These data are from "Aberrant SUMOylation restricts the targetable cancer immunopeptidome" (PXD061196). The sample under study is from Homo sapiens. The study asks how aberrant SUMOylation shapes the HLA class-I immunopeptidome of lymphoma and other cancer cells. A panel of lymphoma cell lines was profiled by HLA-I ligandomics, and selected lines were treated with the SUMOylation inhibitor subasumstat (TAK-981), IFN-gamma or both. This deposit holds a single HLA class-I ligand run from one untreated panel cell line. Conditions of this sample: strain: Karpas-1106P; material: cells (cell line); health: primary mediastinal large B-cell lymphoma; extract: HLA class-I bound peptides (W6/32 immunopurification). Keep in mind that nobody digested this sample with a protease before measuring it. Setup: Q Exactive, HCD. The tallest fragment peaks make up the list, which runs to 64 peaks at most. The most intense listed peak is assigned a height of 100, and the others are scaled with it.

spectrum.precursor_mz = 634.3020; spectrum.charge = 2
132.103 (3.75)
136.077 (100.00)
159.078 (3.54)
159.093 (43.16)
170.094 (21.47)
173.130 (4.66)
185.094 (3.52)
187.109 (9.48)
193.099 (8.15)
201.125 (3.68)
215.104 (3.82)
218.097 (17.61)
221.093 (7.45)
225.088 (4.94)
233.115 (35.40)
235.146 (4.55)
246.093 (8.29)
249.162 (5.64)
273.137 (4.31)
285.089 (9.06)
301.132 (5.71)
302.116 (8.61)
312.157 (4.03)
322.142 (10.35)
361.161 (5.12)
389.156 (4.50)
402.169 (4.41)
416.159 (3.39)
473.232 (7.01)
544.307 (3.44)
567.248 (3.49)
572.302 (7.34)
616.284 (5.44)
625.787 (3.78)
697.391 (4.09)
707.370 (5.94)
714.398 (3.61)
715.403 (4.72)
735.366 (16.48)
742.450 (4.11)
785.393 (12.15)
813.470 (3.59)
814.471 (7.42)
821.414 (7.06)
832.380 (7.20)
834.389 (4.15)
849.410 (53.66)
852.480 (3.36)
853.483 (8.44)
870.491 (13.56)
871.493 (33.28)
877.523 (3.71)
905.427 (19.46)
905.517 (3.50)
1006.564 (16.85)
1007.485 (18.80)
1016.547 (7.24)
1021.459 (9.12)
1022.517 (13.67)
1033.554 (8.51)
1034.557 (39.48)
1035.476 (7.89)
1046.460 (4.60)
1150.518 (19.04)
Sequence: NMARVYNWDV - 99%
Molecular formula: C56H82N16O16S
Explained intensity: 51%
Bonds covered: 7 of 9
Observed mass: 1266.589 Da
Order not fixed by the main ion series: N1-M2, A3-R4
Marked peaks:
- 136.077: Y immonium
- 159.093: W immonium
- 215.104: y2-H2O
- 218.097: a2
- 233.115: y2
- 246.093: b2
- 273.137: int NW-CO
- 301.132: int NW
- 302.116: int WD
- 416.159: int NWD
- 473.232: b4
- 544.307: a5
- 567.248: b9-NH3²⁺
- 572.302: b5
- 625.787: p-NH3²⁺
- 707.370: a6
- 735.366: b6
- 821.414: a7
- 832.380: b7-NH3
- 849.410: b7
- 1022.517: y8
- 1150.518: b9